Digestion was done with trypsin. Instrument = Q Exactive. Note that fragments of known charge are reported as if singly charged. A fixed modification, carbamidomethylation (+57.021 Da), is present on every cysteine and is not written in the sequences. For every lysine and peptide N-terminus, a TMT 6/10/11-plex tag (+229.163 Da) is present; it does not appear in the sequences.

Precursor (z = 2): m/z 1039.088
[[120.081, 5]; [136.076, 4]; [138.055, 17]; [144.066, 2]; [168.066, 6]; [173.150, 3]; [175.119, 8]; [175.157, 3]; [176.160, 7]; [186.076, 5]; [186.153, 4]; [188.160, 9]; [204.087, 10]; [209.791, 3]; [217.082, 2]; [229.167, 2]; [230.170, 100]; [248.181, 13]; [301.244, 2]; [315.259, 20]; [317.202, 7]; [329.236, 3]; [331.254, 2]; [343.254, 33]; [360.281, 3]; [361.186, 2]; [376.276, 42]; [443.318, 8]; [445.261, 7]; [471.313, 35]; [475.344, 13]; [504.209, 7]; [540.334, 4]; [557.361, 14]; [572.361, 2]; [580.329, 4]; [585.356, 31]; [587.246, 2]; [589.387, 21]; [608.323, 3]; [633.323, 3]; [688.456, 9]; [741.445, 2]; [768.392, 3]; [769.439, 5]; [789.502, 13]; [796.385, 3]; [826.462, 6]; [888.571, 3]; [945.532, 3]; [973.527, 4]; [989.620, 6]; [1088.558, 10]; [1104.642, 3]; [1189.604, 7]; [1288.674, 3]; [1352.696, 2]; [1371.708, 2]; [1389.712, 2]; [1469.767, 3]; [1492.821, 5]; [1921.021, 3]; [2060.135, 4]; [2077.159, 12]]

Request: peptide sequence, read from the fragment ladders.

The precursor ion at m/z 1039.088 carries charge 2+, so its neutral mass is 2076.161 Da.

y ladder, starting at 19.018 for water plus a proton, read from the C-terminus:
y1 376.276: +357.258 = K(+229.16)
y2 475.344: +99.068 = V
y3 589.387: +114.043 = N
y4 688.456: +99.069 = V
y5 789.502: +101.046 = T
y6 888.571: +99.069 = V
y7 989.620: +101.049 = T
y8 1104.642: +115.022 = D
y(n) 1492.821: +388.179 = a gap of unknown composition
What remains between the final y ion and the whole peptide (MH+)? 584.35 = a gap of unknown composition

b ions: N-terminus first, starting mass one proton (1.007):
b1 343.254: +342.247 = L/I with the terminal +229.16
b2 471.313: +128.059 = Q
b3 585.356: +114.043 = N
b5 769.439: +184.083 = perhaps P + S (order unknown)
b6 826.462: +57.023 = G
b7 973.527: +147.065 = F
b8 1088.558: +115.031 = D
b9 1189.604: +101.046 = T
b10 1288.674: +99.070 = V
b11 1389.712: +101.038 = T

So far the sequence reads LQN[gap 184.083]GFDTVTVNVK, with masses in place of the unread parts. L = Leu or Ile.

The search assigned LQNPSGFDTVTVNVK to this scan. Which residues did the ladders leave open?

184.083 Da is PS, whose residues add up to 184.085.
Total: 2076.162 Da calculated, 2076.161 Da from the precursor.

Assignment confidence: very high, 99%
Identified fragments:
mz,ion
230.17,whole tag
376.28,y1
471.31,b2
343.25,b1
585.36,b3
589.39,y3
315.26,a1
557.36,a3
789.50,y5
475.34,y2
2077.16,precursor
1088.56,b8
688.46,y4
443.32,a2
504.21,internal PSGFD
1189.60,b9
826.46,b6
989.62,y7
120.08,imm F
1492.82,y12
769.44,b5
973.53,b7
888.57,y6
1288.67,b10
1104.64,y8
945.53,a7
1389.71,b11
1371.71,b11-H2O
741.45,a5
217.08,internal DT
572.36,y3-NH3